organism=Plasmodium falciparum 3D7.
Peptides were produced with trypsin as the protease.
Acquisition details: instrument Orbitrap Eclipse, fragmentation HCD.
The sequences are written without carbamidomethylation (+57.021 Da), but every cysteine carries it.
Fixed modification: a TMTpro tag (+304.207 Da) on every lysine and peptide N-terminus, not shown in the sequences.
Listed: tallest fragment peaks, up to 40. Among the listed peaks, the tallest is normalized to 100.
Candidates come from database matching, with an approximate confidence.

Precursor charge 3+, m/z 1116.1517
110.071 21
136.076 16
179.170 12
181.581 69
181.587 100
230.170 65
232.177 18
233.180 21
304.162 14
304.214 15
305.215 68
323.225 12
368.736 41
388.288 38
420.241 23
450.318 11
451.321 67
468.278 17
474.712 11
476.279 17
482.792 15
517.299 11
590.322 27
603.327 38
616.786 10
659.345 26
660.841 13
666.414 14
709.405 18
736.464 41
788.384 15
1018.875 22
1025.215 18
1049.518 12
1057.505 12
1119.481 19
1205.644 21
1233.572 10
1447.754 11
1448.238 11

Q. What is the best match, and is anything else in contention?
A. GNNS[Phospho]ECGNIVEEQNNGDS[Phospho]LDERK
Chance of being right: 99%

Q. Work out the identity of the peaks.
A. 451.321: y1; 304.214: y2++; 736.464: y3; 368.736: y3++; 482.792: y5++; 476.279: b2; 590.322: b3; 517.299: y6-H3PO4++; 1205.644: y8-H3PO4; 603.327: y8-H3PO4++; 659.345: b4-H3PO4; 788.384: b5-H3PO4; 1119.481: b8-H3PO4; 305.215: whole tag

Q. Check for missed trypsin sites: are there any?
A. 1 missed, following R22.